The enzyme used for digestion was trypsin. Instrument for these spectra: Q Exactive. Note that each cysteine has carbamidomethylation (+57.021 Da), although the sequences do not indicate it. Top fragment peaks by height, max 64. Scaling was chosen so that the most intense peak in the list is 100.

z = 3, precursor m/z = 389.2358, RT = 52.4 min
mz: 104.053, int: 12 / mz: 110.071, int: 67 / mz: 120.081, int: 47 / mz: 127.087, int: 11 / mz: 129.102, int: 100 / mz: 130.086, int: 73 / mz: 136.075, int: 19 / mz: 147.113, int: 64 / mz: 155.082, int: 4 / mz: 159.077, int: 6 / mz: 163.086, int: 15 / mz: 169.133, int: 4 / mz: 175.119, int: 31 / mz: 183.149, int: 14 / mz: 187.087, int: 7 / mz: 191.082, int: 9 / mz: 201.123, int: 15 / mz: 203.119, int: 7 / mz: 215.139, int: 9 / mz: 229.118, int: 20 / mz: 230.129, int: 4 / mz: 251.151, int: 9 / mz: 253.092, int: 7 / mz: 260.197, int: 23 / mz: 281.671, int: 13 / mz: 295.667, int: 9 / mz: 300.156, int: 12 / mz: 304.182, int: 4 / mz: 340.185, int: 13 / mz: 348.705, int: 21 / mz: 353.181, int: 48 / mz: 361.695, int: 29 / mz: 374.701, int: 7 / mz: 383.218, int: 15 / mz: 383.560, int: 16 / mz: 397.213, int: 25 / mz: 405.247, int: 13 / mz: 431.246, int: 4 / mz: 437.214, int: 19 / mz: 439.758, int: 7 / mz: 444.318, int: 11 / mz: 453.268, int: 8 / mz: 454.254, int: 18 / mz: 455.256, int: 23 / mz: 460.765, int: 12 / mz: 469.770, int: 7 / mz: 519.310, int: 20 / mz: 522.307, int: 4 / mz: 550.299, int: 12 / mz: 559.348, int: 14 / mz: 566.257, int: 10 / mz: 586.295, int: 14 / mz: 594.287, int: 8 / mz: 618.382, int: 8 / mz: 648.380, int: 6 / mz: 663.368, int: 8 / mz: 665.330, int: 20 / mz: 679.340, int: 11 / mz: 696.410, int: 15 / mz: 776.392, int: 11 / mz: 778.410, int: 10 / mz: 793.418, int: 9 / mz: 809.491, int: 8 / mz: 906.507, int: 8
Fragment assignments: no ion series assigned
Call: no confident match